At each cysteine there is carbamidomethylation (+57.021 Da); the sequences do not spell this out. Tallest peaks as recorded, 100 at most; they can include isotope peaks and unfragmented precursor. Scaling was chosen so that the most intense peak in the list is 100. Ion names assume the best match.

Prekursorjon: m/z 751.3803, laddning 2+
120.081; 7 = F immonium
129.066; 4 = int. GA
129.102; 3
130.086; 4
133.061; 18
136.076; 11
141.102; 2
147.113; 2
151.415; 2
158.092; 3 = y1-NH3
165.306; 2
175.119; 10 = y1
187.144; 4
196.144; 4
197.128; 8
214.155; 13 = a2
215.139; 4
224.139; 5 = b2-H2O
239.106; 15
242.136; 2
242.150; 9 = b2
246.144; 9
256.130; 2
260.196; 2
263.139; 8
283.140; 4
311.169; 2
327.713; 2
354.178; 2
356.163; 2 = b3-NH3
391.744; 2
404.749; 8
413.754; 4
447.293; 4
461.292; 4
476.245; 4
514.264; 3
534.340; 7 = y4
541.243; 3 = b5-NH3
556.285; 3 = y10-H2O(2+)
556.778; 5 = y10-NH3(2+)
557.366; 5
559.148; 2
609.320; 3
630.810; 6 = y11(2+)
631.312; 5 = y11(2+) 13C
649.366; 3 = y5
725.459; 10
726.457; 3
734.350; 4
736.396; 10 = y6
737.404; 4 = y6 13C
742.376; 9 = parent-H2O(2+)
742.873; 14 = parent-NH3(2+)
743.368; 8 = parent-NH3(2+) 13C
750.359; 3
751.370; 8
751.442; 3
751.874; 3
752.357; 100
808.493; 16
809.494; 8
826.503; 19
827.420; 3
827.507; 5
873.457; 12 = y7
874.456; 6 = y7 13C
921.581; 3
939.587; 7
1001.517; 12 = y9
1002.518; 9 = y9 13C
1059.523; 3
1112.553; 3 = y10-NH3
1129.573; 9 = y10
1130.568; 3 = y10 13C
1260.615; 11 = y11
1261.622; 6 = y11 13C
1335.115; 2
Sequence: QIMQGAHSDFIVR
Conf.: very high
Lower-ranked matches: n/a
Modifications: none; Elemental formula: C65H104N20O19S; Theoretical neutral mass: 1500.7507 Da; Mass error: -3.1 ppm; Intensity explained: 36%; Backbone bonds with an ion: 8 of 12; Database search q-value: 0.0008; From protein: cGMP-dependent protein kinase 1 (PRKG1, Q13976); Protein positions: 411-423; Species: Homo sapiens; Precursor neutral mass: 1500.746 Da; Order taken from the database: Q1-I2, G5-A6, F10-V12

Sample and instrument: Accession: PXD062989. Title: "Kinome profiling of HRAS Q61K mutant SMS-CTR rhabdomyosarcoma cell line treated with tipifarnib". The origin of the sample is Homo sapiens. Conditions of this sample: strain: SMS-CTR; material: rhabdomyosarcoma cell line; genotype: HRAS Q61K mutant; extract: multiplexed kinase inhibitor bead enrichment. The enzyme used for digestion was trypsin. Fragmentation by HCD; spectra measured on Q Exactive HF.